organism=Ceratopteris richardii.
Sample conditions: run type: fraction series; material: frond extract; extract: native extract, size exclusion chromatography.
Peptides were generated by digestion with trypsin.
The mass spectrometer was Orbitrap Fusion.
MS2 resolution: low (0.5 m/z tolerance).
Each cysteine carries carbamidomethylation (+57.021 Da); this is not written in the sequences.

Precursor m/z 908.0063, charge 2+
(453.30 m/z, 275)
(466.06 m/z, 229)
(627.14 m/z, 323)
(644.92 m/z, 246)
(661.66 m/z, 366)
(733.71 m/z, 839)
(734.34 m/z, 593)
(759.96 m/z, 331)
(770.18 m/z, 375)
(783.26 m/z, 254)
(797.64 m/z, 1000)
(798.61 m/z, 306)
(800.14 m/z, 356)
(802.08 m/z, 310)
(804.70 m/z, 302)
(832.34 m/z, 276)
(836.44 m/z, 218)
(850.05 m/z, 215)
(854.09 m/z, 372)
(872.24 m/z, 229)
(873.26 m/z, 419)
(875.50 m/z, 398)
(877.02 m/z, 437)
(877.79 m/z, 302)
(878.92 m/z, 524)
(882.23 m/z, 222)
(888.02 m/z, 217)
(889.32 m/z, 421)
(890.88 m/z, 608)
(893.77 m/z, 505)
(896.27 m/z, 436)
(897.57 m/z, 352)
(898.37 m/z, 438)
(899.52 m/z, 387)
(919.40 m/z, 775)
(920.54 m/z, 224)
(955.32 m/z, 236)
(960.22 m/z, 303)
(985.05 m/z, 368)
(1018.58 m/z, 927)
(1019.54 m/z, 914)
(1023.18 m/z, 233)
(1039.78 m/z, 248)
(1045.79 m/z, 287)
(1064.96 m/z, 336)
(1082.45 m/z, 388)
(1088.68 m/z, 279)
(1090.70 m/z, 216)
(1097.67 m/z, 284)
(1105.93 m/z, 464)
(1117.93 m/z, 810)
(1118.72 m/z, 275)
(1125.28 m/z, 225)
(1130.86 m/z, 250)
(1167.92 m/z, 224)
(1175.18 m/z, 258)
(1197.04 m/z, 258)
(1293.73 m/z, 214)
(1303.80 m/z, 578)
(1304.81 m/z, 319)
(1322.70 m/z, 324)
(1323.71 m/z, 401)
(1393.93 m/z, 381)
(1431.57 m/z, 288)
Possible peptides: {"AGLAAQGEVVSVNPVYLK": 0.99}
Mods: none | Formula: C82H135N21O25 | Theoretical neutral mass: 1813.9938 Da | Precursor error: +2.3 ppm | Bond coverage: 8 of 17 | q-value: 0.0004 | Protein: N-acyl-aliphatic-L-amino acid amidohydrolase (KP509_15G005100, A0A8T2T0R0) | Observed mass: 1813.998 Da | Order taken from the database: A1-A5, G7-E8, N13-P14, V15-K18
Interpreted peaks:
mz,ion
832.34,y(7)
919.40,y(8)
920.54,y(8) M+1
1018.58,y(9)
1082.45,b(12)
1117.93,y(10)
1293.73,b(14)
1303.80,y(12)
1304.81,y(12) M+1
1431.57,y(13)